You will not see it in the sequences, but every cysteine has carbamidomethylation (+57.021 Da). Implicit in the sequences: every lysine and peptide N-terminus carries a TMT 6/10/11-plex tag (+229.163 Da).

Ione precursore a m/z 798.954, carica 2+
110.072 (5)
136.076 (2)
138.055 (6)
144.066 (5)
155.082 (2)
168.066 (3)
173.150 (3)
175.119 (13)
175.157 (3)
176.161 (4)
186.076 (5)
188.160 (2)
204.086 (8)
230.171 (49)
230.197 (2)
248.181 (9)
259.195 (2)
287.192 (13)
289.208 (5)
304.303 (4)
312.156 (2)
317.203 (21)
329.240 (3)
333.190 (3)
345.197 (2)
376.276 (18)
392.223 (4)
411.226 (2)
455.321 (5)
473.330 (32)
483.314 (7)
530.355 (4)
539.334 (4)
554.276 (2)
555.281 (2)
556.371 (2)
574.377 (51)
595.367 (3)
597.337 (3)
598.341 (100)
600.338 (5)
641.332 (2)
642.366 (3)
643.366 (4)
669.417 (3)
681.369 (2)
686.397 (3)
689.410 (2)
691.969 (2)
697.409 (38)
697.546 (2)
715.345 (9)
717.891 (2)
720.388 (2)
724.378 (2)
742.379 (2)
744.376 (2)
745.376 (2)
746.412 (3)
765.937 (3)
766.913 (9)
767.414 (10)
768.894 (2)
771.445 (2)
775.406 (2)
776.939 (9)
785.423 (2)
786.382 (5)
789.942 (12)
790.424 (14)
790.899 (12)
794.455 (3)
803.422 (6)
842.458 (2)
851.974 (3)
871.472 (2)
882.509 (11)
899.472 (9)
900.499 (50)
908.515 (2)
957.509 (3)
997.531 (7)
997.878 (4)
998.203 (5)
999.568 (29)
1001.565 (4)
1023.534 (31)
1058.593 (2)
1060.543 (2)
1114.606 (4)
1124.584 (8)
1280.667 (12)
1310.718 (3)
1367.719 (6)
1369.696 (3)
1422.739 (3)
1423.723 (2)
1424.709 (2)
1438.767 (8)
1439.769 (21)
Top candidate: GPVDVPGGDTPK
Est. probability: 99%
Alternative assignments: none close
Mods: only the fixed ones
Monoisotopic mass: 1595.8925 Da
Backbone bonds with an ion: 9 of 11
Protein match: Solute carrier family 38 member 10 (Slc38a10, E9PT23)
Residues: 461-472
Species: Rattus norvegicus
Measured neutral mass: 1595.893 Da
Order taken from the database: P2-V3
Matched peaks:
m/z 376.276: y1 +K
m/z 473.330: y2 +P
m/z 574.377: y3 +T
m/z 689.410: y4 +D
m/z 900.499: y7 +PGG
m/z 999.568: y8 +V
m/z 1114.606: y9 +D
m/z 1310.718: y11 +PV
m/z 287.192: b1 +G
m/z 483.314: b3 +PV
m/z 598.341: b4 +D
m/z 697.409: b5 +V
m/z 794.455: b6 +P
m/z 1023.534: b9 +GGD
m/z 1124.584: b10 +T
m/z 556.371: y3-H2O
m/z 259.195: a1
m/z 455.321: a3
m/z 669.417: a5
m/z 789.942: prec-H2O++
m/z 155.082: PG internal
m/z 312.156: PVD internal
m/z 411.226: PVDV internal
m/z 230.171: whole tag

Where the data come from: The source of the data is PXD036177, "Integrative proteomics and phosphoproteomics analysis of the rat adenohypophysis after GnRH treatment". The sample was obtained from Rattus norvegicus. The sample: material: adenohypophysis; multiplexed conditions: negative control and GnRH (gonadorelin) treated. Proteolysis: trypsin. Acquisition details: instrument Q Exactive HF, fragmentation HCD.